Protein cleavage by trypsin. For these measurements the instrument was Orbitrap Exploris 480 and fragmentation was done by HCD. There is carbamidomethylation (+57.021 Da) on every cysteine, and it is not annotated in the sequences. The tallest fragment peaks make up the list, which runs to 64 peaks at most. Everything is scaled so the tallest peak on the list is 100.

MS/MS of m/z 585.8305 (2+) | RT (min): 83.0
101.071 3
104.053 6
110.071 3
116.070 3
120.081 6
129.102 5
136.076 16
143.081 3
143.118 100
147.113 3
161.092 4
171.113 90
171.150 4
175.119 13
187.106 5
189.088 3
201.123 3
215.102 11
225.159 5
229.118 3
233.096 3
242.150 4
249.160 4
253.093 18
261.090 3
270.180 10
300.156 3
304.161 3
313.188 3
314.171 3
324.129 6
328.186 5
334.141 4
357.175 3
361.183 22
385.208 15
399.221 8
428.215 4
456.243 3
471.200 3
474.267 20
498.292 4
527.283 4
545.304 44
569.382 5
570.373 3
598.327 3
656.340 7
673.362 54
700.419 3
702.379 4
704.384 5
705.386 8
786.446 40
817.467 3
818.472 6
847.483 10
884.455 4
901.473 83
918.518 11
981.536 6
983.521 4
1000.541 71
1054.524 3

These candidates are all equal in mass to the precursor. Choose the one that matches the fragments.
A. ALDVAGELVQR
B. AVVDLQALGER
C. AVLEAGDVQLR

Choice B (AVVDLQALGER). The b and y ions that match come to 4 for A, 13 for B and 3 for C.

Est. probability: 99%
Ion assignments: 101.07 (Imm-Q), 143.12 (a2), 171.11 (b2), 175.12 (y1), 187.11 (internal-VD-CO), 201.12 (internal-DL-CO), 215.10 (internal-VD), 229.12 (internal-DL), 242.15 (internal-LQ), 270.18 (b3), 300.16 (internal-LGE), 304.16 (y2), 313.19 (internal-LQA), 314.17 (internal-VVD), 328.19 (internal-VDL), 357.18 (internal-DLQ), 361.18 (y3), 385.21 (b4), 428.22 (internal-DLQA), 456.24 (internal-VDLQ), 474.27 (y4), 498.29 (b5), 545.30 (y5), 656.34 (y6-NH3), 673.36 (y6), 786.45 (y7), 901.47 (y8), 983.52 (y9-NH3), 1000.54 (y9)
Apparently also in the isolation window: DHAFMPIAIR (2+, m/z 585.81): 253.09 (b2), 324.13 (b3), 471.20 (b4), 700.42 (y6), 847.48 (y7), 918.52 (y8)